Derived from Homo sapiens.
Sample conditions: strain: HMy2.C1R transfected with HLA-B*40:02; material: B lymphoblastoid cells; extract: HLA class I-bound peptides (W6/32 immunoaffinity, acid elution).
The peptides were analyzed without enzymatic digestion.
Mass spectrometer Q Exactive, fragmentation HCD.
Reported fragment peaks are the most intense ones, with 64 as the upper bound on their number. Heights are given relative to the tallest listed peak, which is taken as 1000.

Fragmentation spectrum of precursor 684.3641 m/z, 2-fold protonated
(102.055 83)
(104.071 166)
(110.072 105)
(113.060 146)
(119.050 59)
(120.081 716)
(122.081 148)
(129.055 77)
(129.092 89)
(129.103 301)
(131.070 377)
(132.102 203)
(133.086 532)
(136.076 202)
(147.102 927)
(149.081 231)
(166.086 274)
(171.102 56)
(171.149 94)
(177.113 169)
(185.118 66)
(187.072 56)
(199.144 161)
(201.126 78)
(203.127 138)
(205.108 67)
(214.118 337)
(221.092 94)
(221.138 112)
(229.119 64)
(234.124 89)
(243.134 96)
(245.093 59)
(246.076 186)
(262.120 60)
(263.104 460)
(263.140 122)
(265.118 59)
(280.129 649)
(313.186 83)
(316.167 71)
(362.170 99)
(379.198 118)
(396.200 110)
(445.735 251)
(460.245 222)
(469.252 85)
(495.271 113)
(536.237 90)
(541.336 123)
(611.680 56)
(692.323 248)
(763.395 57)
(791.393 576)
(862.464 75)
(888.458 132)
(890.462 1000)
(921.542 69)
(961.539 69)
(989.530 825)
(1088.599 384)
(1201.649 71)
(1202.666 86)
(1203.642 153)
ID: KEYDGVVVVVNF
Reliability: confident
Modified residues: none; Precursor mass error: +0.3 ppm; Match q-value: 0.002; Protein match: NADH-ubiquinone oxidoreductase chain 6 (MT-ND6, P03923); Residues: 107-118; Protein's organism: Homo sapiens; Measured neutral mass: 1366.714 Da; Residues whose order the peaks leave open: K1-D4, G5-V6
Annotated peaks: 890.462 = b8, 989.530 = b9, 120.081 = imm. F, 280.129 = y2, 791.393 = b7, 263.104 = y2-17, 1088.599 = b10, 214.118 = internal VN, 166.086 = y1, 445.735 = b8^2, 692.323 = b6, 136.076 = imm. Y, 199.144 = internal VV, 379.198 = y3, 495.271 = b9^2, 396.200 = b7^2, 362.170 = y3-17, 171.149 = internal VV-28, 536.237 = b4, 313.186 = internal VVN, 102.055 = imm. E, 862.464 = a8, 961.539 = a9, 262.120 = y2-18, 763.395 = a7